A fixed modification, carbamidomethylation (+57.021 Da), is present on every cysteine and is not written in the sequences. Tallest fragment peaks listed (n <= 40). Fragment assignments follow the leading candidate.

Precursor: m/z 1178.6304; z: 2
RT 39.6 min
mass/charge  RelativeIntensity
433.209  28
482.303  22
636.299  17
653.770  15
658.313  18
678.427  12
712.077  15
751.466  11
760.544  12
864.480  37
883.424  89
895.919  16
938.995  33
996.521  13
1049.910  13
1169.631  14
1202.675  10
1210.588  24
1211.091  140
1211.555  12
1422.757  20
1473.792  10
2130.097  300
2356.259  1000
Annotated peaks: 2356.259 [precursor]; 2130.097 [y21]; 883.424 [y7]; 864.480 [b9]; 433.209 [y3]; 482.303 [b5]; 658.313 [y5]; 1169.631 [precursor-18(2+)]; 996.521 [y8]; 678.427 [b7]; 1202.675 [b13]
Ranked matches:
#1 LIPSAPVADAPVASALPQPQEER (confidence 90%)
Modifications: none; Elemental formula: C104H170N28O34; Explained intensity: 82%; Protein match: Extensin-like C-terminal domain-containing protein (BruAb1_1501, Q57C05); Neutral mass: 2355.246 Da; Order taken from the database: P3-A5, P6-V7, A8-D9, A10-A13, S14-A15, P17-Q18, P19-Q20, E21-R23

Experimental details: Material from Brucella abortus was analysed. The protein sample was treated with trypsin for digestion. The experiment used timsTOF Pro as its mass spectrometer.